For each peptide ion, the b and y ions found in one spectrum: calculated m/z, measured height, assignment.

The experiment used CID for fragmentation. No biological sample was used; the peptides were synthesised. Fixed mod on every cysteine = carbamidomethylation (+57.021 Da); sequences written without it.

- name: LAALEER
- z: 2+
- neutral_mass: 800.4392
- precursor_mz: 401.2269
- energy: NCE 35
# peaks
175.12 = 5 [y1], 185.13 = 42 [b2], 256.17 = 11 [b3], 304.16 = 6 [y2], 309.17 = 5 [y5++], 344.68 = 3 [y6++]
369.25 = 9 [b4], 433.20 = 21 [y3], 498.29 = 2 [b5], 546.29 = 18 [y4], 617.33 = 100 [y5], 627.33 = 2 [b6]
688.36 = 13 [y6]

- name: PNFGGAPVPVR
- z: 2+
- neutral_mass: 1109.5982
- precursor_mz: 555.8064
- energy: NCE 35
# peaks
175.12 = 4 [y1], 212.10 = 25 [b2], 274.19 = 1 [y2], 284.18 = 2 [y5++], 319.70 = 1 [y6++], 348.21 = 1 [y7++]
359.17 = 18 [b3], 371.24 = 36 [y3], 416.19 = 7 [b4], 450.26 = 1 [y9++], 470.31 = 3 [y4], 473.21 = 2 [b5]
507.28 = 1 [y10++], 544.25 = 35 [b6], 567.36 = 100 [y5], 638.40 = 9 [y6], 641.30 = 1 [b7], 695.42 = 24 [y7]
740.37 = 23 [b8], 752.44 = 48 [y8], 899.51 = 58 [y9], 936.49 = 3 [b10], 1013.55 = 6 [y10]

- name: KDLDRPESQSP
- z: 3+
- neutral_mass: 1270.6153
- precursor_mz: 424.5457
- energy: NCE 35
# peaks
179.11 = 1 [b3++], 203.10 = 4 [y2], 236.62 = 1 [b4++], 244.13 = 1 [b2], 314.67 = 1 [b5++], 331.16 = 1 [y3]
357.21 = 1 [b3], 363.20 = 1 [b6++], 427.72 = 1 [b7++], 471.24 = 4 [b8++], 472.24 = 1 [b4], 535.27 = 28 [b9++]
572.27 = 7 [y10++], 578.78 = 100 [b10++], 628.34 = 1 [b5], 644.29 = 1 [y6], 800.39 = 1 [y7], 915.42 = 1 [y8]
941.47 = 1 [b8], 1028.50 = 1 [y9]

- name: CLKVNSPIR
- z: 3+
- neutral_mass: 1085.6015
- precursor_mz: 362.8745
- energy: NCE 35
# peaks
175.12 = 9 [y1], 193.13 = 23 [y3++], 201.61 = 2 [b3++], 236.65 = 12 [y4++], 251.15 = 3 [b4++], 274.12 = 7 [b2]
288.20 = 17 [y2], 293.67 = 3 [y5++], 308.17 = 6 [b5++], 343.20 = 74 [y6++], 351.68 = 100 [b6++], 385.26 = 86 [y3]
400.21 = 4 [b7++], 402.22 = 4 [b3], 407.25 = 37 [y7++], 456.75 = 9 [b8++], 463.79 = 15 [y8++], 472.29 = 23 [y4]
501.29 = 10 [b4], 586.33 = 3 [y5], 615.33 = 5 [b5], 685.40 = 3 [y6], 702.36 = 5 [b6]

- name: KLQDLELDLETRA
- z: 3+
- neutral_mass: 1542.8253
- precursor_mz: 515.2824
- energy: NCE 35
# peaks
238.63 = 1 [y4++], 242.19 = 2 [b2], 243.14 = 3 [b4++], 246.16 = 7 [y2], 295.17 = 19 [y5++], 299.68 = 2 [b5++]
347.20 = 57 [y3], 352.68 = 12 [y6++], 364.20 = 9 [b6++], 370.24 = 7 [b3], 409.22 = 19 [y7++], 420.74 = 17 [b7++]
473.75 = 6 [y8++], 476.25 = 88 [y4], 478.26 = 49 [b8++], 485.27 = 1 [b4], 530.29 = 1 [y9++], 534.80 = 42 [b9++]
589.33 = 24 [y5], 598.36 = 10 [b5], 599.32 = 38 [b10++], 649.85 = 8 [b11++], 651.83 = 1 [y11++], 704.36 = 22 [y6]
708.37 = 1 [y12++], 727.90 = 100 [b12++], 817.44 = 3 [y7], 840.48 = 13 [b7], 946.48 = 1 [y8], 955.51 = 25 [b8]
1068.59 = 2 [b9], 1197.64 = 1 [b10]

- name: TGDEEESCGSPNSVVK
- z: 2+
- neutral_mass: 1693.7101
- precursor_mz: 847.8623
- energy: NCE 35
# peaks
246.18 = 2 [y2], 274.10 = 2 [b3], 345.25 = 3 [y3], 394.22 = 1 [y8++], 403.15 = 5 [b4], 432.28 = 5 [y4]
474.23 = 1 [y9++], 532.19 = 7 [b5], 546.32 = 2 [y5], 582.27 = 1 [y11++], 643.38 = 100 [y6], 661.23 = 15 [b6]
711.31 = 5 [y13++], 730.41 = 30 [y7], 748.26 = 9 [b7], 768.83 = 8 [y14++], 787.43 = 56 [y8], 797.34 = 4 [y15++]
908.29 = 13 [b8], 947.46 = 45 [y9], 965.32 = 6 [b9], 1034.49 = 93 [y10], 1052.35 = 29 [b10], 1149.40 = 1 [b11]
1163.54 = 32 [y11], 1263.44 = 5 [b12], 1292.58 = 14 [y12], 1350.47 = 3 [b13], 1421.62 = 2 [y13], 1449.54 = 12 [b14]
1536.65 = 1 [y14], 1548.61 = 19 [b15], 1593.67 = 1 [y15]

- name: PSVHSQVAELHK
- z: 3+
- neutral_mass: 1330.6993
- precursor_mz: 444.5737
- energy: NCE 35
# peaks
147.11 = 18 [y1], 185.09 = 12 [b2], 199.13 = 5 [y3++], 211.11 = 9 [b4++], 254.63 = 13 [b5++], 284.16 = 17 [b3]
284.17 = 17 [y2], 299.17 = 17 [y5++], 318.66 = 69 [b6++], 348.71 = 9 [y6++], 368.19 = 78 [b7++], 397.26 = 32 [y3]
403.71 = 63 [b8++], 412.73 = 24 [y7++], 421.22 = 52 [b4], 456.25 = 39 [y8++], 468.23 = 46 [b9++], 508.25 = 33 [b5]
524.77 = 32 [b10++], 524.78 = 32 [y9++], 526.30 = 55 [y4], 574.31 = 32 [y10++], 593.30 = 97 [b11++], 597.34 = 100 [y5]
617.83 = 64 [y11++], 636.31 = 29 [b6], 696.40 = 43 [y6], 735.38 = 12 [b7], 806.42 = 5 [b8], 824.46 = 4 [y7]
911.49 = 9 [y8], 935.46 = 6 [b9], 1048.54 = 12 [b10], 1048.55 = 12 [y9]

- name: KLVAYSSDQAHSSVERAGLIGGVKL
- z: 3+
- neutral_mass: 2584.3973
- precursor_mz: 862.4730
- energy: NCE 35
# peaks
242.19 = 1 [b2], 260.20 = 2 [y2], 288.18 = 1 [b5++], 341.25 = 3 [b3], 350.24 = 1 [y7++], 359.27 = 1 [y3]
375.21 = 1 [b7++], 412.29 = 6 [b4], 414.27 = 1 [y9++], 416.29 = 1 [y4], 473.31 = 5 [y5], 492.32 = 2 [y10++]
532.27 = 1 [b10++], 556.84 = 1 [y11++], 575.36 = 7 [b5], 586.39 = 4 [y6], 600.80 = 3 [b11++], 606.38 = 1 [y12++]
644.32 = 3 [b12++], 649.89 = 2 [y13++], 662.39 = 3 [b6], 687.84 = 2 [b13++], 693.41 = 3 [y14++], 699.48 = 1 [y7]
737.37 = 4 [b14++], 749.42 = 9 [b7], 756.50 = 2 [y8], 761.94 = 9 [y15++], 797.46 = 7 [y16++], 801.89 = 2 [b15++]
827.53 = 5 [y9], 864.45 = 1 [b8], 879.94 = 4 [b16++], 915.46 = 2 [b17++], 919.00 = 8 [y18++], 943.97 = 5 [b18++]
962.52 = 23 [y19++], 983.64 = 5 [y10], 992.50 = 3 [b9], 1000.51 = 8 [b19++], 1006.03 = 66 [y20++], 1057.06 = 20 [b20++]
1063.54 = 5 [b10], 1085.57 = 7 [b21++], 1087.56 = 73 [y21++], 1112.68 = 3 [y11], 1114.08 = 26 [b22++], 1123.08 = 100 [y22++]
1163.61 = 67 [b23++], 1172.62 = 93 [y23++], 1200.60 = 2 [b11], 1211.75 = 2 [y12], 1227.66 = 2 [b24++], 1229.16 = 41 [y24++]
1287.63 = 1 [b12], 1298.78 = 2 [y13], 1374.66 = 1 [b13], 1385.81 = 4 [y14], 1473.73 = 1 [b14], 1522.87 = 1 [y15]
1593.91 = 1 [y16], 1602.78 = 1 [b15], 1721.97 = 1 [y17], 1758.88 = 1 [b16], 1829.91 = 1 [b17], 1886.94 = 1 [b18]
1924.02 = 1 [y19]